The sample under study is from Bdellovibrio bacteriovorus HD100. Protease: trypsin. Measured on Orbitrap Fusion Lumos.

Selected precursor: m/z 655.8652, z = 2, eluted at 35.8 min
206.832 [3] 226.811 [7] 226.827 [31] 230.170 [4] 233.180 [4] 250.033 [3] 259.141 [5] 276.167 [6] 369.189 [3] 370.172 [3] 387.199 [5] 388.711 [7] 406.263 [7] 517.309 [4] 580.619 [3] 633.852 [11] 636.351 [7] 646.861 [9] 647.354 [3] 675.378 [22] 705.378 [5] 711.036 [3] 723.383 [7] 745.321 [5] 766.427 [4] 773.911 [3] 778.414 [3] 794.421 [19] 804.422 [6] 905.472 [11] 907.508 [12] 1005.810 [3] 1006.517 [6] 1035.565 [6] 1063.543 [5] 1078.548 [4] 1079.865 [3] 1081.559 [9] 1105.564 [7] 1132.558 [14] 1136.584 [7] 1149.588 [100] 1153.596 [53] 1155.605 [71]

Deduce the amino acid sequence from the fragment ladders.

Precursor m/z = 655.8652, charge = 2+, neutral mass = 1309.716 Da.

y ions, from the C-terminus, starting at water plus a proton (19.018):
y2 276.167: +257.149 = a gap that may be R + T (this step gives no order)
y4 517.309: +241.142 = a gap that may be L/I + Q (this step gives no order)
y6 675.378: +158.069 = a gap that may be A + S, or G + T (this step gives no order)
y7 804.422: +129.044 = E
y8 905.472: +101.050 = T
From the last y ion to the intact peptide (MH+): 405.25 = T with the terminal +304.21

In the b series, reading runs from the N-terminus and begins at a proton (1.007):
b1 406.263: +405.256 = T with the terminal +304.21
b3 636.351: +230.088 = a gap that may be E + T (this step gives no order)
b4 723.383: +87.032 = S
b5 794.421: +71.038 = A
b6 907.508: +113.087 = L/I
b7 1035.565: +128.057 = Q
Remainder from the last b ion to MH+ minus water: 257.15 = a gap that may be R + T (this step gives no order)

From these steps alone: [TMTpro]-TTESALQ[gap 257.149]. Leu and Ile weigh the same, so both are written L.

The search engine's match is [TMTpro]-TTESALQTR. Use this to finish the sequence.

257.149: TR, 257.149 by calculation
The peptide's calculated mass is 1309.716 Da.

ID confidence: confident
Peak identities: y6 at 675.378, b5 at 794.421, b6 at 907.508, y8 at 905.472, p-H2O^2+ at 646.861, b1 at 406.263, b4 at 723.383, b3 at 636.351, b7 at 1035.565, y7 at 804.422, y2 at 276.167, b4-H2O at 705.378, y2-NH3 at 259.141, y3-NH3 at 387.199, y4 at 517.309, a5 at 766.427, p-NH3^2+ at 647.354